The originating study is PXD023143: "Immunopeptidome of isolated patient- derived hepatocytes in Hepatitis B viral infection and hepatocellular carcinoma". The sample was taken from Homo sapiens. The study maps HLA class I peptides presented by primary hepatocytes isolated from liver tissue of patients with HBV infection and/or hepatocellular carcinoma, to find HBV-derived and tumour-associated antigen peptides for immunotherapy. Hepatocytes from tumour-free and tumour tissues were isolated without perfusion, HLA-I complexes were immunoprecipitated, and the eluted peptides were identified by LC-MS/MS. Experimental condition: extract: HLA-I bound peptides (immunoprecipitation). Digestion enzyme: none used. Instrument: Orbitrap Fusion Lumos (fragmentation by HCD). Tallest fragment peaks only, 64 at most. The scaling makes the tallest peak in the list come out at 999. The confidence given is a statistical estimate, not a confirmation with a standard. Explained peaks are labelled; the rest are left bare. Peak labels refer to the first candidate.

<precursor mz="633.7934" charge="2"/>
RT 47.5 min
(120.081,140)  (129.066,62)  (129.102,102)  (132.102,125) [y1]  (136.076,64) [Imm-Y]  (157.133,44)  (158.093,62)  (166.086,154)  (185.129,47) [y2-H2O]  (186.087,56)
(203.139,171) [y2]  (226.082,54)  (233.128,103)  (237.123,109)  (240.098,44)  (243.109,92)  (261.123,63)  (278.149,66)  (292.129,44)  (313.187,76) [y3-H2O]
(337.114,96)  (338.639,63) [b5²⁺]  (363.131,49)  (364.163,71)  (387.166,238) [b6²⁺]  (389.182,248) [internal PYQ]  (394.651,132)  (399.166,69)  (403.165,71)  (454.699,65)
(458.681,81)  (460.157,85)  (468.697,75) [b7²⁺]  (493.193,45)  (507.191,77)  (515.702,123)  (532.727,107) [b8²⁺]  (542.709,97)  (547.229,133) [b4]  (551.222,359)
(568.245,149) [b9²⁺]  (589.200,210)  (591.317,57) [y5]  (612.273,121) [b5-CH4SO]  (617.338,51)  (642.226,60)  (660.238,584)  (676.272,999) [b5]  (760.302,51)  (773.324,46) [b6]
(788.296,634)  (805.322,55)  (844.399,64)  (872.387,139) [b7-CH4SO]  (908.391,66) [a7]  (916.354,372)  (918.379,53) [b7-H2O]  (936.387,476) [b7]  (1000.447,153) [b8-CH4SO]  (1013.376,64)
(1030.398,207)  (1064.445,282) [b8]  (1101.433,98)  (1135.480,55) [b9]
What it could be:
1) RM(ox)QDEPYQAL 99%
Formula: C53H83N15O19S; Theoretical neutral mass: 1265.5710 Da; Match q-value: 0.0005; Protein: Exocyst complex component 3-like protein 2 (EXOC3L2, Q2M3D2); Position in protein: 607-616